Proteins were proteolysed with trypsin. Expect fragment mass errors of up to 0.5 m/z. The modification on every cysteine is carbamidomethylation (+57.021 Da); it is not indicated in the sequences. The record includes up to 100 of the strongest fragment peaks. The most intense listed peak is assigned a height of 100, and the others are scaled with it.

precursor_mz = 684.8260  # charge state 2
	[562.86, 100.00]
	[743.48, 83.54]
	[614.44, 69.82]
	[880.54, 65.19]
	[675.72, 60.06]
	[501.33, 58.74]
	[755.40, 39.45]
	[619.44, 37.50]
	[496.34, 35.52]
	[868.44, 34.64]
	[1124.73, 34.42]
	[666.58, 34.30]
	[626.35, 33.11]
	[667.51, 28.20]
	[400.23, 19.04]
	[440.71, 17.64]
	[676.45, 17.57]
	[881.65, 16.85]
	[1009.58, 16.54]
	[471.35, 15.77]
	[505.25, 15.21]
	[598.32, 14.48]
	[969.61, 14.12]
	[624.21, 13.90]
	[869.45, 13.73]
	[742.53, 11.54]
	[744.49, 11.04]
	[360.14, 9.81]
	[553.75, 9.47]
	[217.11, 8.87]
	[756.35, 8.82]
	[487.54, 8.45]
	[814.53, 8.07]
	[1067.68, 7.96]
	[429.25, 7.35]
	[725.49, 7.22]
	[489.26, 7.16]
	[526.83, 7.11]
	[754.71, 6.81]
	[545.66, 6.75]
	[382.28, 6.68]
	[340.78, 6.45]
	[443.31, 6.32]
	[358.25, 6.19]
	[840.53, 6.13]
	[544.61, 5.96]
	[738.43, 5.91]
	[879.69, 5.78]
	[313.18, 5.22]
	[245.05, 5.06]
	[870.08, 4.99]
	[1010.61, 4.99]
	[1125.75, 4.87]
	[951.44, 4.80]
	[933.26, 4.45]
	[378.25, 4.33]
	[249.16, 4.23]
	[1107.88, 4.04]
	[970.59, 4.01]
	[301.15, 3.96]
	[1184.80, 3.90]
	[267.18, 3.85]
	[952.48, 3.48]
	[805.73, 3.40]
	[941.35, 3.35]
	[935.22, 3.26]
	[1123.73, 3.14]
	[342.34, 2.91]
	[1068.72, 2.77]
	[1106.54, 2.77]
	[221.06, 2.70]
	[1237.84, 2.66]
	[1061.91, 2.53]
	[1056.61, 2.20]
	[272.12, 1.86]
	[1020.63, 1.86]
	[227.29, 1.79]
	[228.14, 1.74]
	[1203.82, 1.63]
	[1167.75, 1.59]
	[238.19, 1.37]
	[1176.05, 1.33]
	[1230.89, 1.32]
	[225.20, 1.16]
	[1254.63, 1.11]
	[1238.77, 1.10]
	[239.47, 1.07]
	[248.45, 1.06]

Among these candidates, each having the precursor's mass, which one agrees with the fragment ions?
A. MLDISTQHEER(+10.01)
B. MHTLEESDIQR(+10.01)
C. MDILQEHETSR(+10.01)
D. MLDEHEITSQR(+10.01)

D. b and y ions matched to peaks: 10 for A, 6 for B, 7 for C and 23 for D.

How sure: 0.99
What each peak is: 217.11 (a2), 313.18 (y2), 342.34 (b3-H2O), 360.14 (b3), 382.28 (y3-H2O), 400.23 (y3), 440.71 (y7^2), 471.35 (b4-H2O), 489.26 (b4), 501.33 (y4), 505.25 (y8^2), 562.86 (y9^2), 598.32 (a5), 614.44 (y5), 619.44 (y10^2), 626.35 (b5), 675.72 (precursor-H2O^2), 725.49 (y6-H2O), 743.48 (y6), 744.49 (y6 13C), 755.40 (b6), 756.35 (b6 13C), 840.53 (a7), 868.44 (b7), 869.45 (b7 13C), 880.54 (y7), 881.65 (y7 13C), 951.44 (b8-H2O), 952.48 (b8-H2O 13C), 969.61 (b8), 970.59 (b8 13C), 1009.58 (y8), 1010.61 (y8 13C), 1056.61 (b9), 1106.54 (y9-H2O), 1124.73 (y9), 1125.75 (y9 13C)